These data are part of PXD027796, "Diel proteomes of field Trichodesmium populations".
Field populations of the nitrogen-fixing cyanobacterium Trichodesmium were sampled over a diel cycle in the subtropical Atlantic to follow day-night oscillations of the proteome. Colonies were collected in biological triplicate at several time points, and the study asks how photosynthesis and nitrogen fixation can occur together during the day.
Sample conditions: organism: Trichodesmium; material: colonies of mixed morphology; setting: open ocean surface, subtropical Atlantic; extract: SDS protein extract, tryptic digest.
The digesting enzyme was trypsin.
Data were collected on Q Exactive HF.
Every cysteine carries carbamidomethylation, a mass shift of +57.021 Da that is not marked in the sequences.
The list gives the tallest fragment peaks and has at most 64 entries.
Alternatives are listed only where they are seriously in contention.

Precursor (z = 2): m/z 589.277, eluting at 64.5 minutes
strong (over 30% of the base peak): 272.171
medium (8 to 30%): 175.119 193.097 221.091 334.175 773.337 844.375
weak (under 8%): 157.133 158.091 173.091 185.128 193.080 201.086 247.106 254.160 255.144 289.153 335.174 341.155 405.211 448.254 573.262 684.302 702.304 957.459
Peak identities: 175.12 y1+, 272.17 y2+, 573.26 y5+, 702.30 y6+, 773.34 y7+, 844.38 y8+, 957.46 y9+, 221.09 b2+, 334.18 b3+, 405.21 b4+, 158.09 y1-NH3+, 254.16 y2-H2O+, 255.14 y2-NH3+, 193.10 a2+, 157.13 internal LA-CO, 173.09 internal AE-CO, 185.13 internal LA, 201.09 internal AE
Candidate peptides:
1) GYLAAEGEDPR | very strong
Mods: none; Theoretical neutral mass: 1176.5411 Da; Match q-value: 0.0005; Cleavage: one end was not made by the enzyme